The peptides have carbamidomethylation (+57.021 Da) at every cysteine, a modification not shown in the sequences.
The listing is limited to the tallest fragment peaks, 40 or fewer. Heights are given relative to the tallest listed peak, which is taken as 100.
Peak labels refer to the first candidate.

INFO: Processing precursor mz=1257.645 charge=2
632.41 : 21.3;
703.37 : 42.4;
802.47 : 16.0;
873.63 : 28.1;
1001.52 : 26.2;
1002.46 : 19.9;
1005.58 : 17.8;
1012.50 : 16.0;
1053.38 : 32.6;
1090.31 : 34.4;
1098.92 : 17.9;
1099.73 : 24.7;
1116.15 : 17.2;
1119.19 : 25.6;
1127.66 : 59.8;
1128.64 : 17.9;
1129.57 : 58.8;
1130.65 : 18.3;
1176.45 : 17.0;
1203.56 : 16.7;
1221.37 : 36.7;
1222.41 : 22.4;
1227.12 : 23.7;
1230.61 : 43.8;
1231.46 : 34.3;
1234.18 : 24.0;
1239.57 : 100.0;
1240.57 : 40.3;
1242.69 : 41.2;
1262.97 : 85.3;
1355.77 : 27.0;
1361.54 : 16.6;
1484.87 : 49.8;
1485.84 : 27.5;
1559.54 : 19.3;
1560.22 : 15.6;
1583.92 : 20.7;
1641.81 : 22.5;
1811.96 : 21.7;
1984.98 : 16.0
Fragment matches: 1127.66: y22^2, 1129.57: y11, 1484.87: y14, 703.37: y7, 1242.69: y12, 1090.31: y21-H2O^2, 873.63: y9, 1485.84: y14 iso1, 1355.77: y13, 1001.52: y10, 1641.81: b15, 1811.96: b17, 632.41: y6, 1583.92: y15, 1130.65: y11 iso1, 1012.50: b10-H2O, 1984.98: y19, 802.47: y8
Proposed sequence: FLGPDGTENVELLQQAVAATDAVR (almost certain, 99%)
Mods: none | Monoisotopic mass: 2513.2762 Da | Bond coverage: 12 of 23 | Taxon: Chlamydomonas reinhardtii | Precursor neutral mass: 2513.275 Da | Residues the ladder does not order: F1-L2, G3-D5, G6-N9, A19-R24

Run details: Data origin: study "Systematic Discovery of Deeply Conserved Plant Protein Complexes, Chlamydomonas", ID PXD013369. In terms of species, the sample is from Chlamydomonas reinhardtii. Native lysis (liquid N2 grinding, freeze-thaw, NP40 buffer, sonication) or CelLytic PN nuclear extraction; SEC (BioSep-SEC-s4000) or mixed-bed ion exchange (PolyWAX-PolyWAX-PolyCAT); trypsin digestion (SP3 or in solution); C18 desalting; 75 min topspeed CID LC-MS/MS on Orbitrap Fusion or Fusion Lumos. The sample: run type: fraction series; strain: UTEX 2337 (cell wall-less); material: whole cells; extract: nuclear extract (CelLytic PN kit); method: size exclusion fractionation (BioSep-SEC-s4000), Orbitrap Fusion; fraction: 14. The proteins had been digested by trypsin. The fragment scans are low resolution (about ±0.5 m/z).